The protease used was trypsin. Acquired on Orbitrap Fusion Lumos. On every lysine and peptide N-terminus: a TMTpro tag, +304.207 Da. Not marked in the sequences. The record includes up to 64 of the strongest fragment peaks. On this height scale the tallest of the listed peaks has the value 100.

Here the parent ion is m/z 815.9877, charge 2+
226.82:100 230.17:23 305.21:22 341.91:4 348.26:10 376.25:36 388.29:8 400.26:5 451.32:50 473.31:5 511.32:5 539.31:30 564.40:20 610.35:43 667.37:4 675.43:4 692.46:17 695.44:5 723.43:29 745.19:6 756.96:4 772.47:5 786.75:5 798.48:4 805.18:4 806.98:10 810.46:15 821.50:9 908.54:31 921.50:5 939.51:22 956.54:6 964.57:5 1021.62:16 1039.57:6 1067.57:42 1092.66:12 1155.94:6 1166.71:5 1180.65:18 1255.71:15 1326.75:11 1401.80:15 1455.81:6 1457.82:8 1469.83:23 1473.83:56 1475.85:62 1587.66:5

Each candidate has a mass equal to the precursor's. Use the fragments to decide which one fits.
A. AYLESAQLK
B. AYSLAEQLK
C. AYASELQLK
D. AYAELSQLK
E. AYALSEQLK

Answer: E
b and y ions matched in the spectrum: 10 for A, 12 for B, 13 for C, 13 for D and 17 for E.

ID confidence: very high, 99%
Interpreted peaks:
m/z 305.21: intact tag
m/z 348.26: a1
m/z 376.25: b1
m/z 451.32: y1
m/z 511.32: y6^2
m/z 539.31: b2
m/z 564.40: y2
m/z 610.35: b3
m/z 675.43: y3-17
m/z 692.46: y3
m/z 695.44: a4
m/z 723.43: b4
m/z 806.98: p-18^2
m/z 810.46: b5
m/z 821.50: y4
m/z 908.54: y5
m/z 921.50: b6-18
m/z 939.51: b6
m/z 1021.62: y6
m/z 1039.57: a7
m/z 1067.57: b7
m/z 1092.66: y7
m/z 1180.65: b8
m/z 1255.71: y8